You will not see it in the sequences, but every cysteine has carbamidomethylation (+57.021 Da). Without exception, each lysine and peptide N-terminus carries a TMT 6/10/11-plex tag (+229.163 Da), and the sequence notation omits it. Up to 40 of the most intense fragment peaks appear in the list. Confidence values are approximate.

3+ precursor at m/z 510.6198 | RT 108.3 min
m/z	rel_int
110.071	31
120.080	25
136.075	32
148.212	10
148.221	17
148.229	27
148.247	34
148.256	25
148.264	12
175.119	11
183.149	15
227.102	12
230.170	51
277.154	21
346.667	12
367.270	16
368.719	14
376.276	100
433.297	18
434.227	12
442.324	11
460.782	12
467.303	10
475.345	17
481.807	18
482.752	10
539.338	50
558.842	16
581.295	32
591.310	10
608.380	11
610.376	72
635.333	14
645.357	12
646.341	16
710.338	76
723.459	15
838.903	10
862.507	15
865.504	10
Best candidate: M(+15.99)GFEPLAYK, firm, 99%
Elemental formula: C66[13C]8H114N12[15N]2O18S
Calculated monoisotopic mass: 1528.8365 Da
Precursor mass error: +0.7 ppm
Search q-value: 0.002
Protein match: 4-hydroxyphenylpyruvate dioxygenase (HPD, A0ABI7Z1G3)
Species: Felis catus
Neutral mass: 1528.838 Da
Stretches of unproven order: M1-G2
Matched peaks: 120.080 [Imm-F], 136.075 [Imm-Y], 227.102 [int EP], 230.170 [whole tag], 376.276 [y1], 434.227 [b2], 539.338 [y2], 581.295 [b3], 610.376 [y3], 646.341 [b4-CH4SO], 710.338 [b4], 723.459 [y4]

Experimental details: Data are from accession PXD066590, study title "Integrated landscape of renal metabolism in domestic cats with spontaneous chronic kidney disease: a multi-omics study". Origin (species): Felis catus. Recorded for this sample: material: kidney medulla. The peptides result from digestion with trypsin. The instrument in this experiment was Orbitrap Fusion Lumos.